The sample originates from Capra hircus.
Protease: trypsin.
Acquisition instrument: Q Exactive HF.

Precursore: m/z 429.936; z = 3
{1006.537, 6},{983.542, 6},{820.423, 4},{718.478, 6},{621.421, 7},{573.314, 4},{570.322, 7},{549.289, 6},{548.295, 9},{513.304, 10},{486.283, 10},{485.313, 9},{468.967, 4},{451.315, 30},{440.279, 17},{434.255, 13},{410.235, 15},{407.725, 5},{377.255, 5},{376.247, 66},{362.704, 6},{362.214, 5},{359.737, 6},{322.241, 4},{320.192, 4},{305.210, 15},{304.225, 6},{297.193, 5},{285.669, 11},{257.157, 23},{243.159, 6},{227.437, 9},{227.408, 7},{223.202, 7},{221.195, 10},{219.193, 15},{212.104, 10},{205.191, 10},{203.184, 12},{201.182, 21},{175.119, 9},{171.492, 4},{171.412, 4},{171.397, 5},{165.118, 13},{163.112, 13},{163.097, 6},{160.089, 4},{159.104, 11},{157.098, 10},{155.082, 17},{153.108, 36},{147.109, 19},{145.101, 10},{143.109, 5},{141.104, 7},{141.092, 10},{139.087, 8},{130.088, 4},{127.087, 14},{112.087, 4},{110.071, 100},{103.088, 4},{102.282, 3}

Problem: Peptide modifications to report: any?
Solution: Modified: yes (an iTRAQ 8-plex tag on the N-terminus and an iTRAQ 8-plex tag on K7).

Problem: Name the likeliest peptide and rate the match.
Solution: (+304.21)-AHGPGLK(+304.21) (very high)

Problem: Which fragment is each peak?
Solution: 110.071 = immonium H; 212.104 = internal GPG; 257.157 = b2^2+; 285.669 = b3^2+; 305.210 = intact tag; 359.737 = y4^2+; 362.704 = b5^2+; 376.247 = b1; 410.235 = b6-H2O^2+; 451.315 = y1; 485.313 = a2; 513.304 = b2; 570.322 = b3; 621.421 = y3; 718.478 = y4

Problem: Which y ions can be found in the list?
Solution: y1, y3 and y4.

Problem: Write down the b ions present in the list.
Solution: b1, b2, b3 and b5.

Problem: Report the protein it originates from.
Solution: Filamin B (FLNB, A0A452ETD8), residues 1045 to 1051 (other genes whose proteins hold it: 8).

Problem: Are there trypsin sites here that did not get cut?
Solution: None.